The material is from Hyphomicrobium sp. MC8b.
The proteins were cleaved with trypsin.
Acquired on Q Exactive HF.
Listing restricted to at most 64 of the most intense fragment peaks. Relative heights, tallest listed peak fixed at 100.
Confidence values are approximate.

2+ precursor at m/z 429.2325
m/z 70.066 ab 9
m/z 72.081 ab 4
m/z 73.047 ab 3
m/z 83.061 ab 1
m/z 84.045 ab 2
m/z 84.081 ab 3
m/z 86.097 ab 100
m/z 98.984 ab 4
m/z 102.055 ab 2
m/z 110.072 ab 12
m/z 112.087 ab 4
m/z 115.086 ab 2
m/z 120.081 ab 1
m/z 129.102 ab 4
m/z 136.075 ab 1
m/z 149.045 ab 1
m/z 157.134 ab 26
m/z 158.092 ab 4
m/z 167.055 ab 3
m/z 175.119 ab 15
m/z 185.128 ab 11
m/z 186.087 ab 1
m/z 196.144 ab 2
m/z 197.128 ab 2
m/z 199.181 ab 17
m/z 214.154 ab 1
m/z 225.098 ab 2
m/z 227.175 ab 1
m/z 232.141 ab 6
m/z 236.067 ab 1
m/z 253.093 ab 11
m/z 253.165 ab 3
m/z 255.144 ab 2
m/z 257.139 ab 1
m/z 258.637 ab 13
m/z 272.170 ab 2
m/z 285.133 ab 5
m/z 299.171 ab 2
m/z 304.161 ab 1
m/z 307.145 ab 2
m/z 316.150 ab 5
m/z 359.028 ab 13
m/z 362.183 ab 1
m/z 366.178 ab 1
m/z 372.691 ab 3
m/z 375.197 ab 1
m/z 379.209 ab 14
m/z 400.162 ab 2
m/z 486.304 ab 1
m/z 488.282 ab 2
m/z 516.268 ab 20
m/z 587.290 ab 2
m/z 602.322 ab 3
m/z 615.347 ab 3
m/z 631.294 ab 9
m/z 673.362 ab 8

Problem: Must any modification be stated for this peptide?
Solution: Nope.

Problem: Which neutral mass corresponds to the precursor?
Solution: The neutral mass is 856.450 Da, from (m/z − 1.00728) × 2.

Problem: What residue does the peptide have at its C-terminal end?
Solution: R (arginine).

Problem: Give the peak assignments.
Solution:
y1	175.119
y2	232.141
y3	379.209
y4	516.268
y4(2+)	258.637
y5	631.294
y5(2+)	316.150
y6(2+)	372.691
b2	227.175
y1-17	158.092
y3-17	362.183
y5-18(2+)	307.145
a2	199.181
int DH-28	225.098
int DH	253.093
int HF-28	257.139
int HF	285.133
int LDH	366.178
int DHF	400.162
imm L/I	86.097
imm H	110.072
imm R-17	112.087
imm F	120.081

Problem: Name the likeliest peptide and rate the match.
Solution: LLDHFGR (prob. 90%)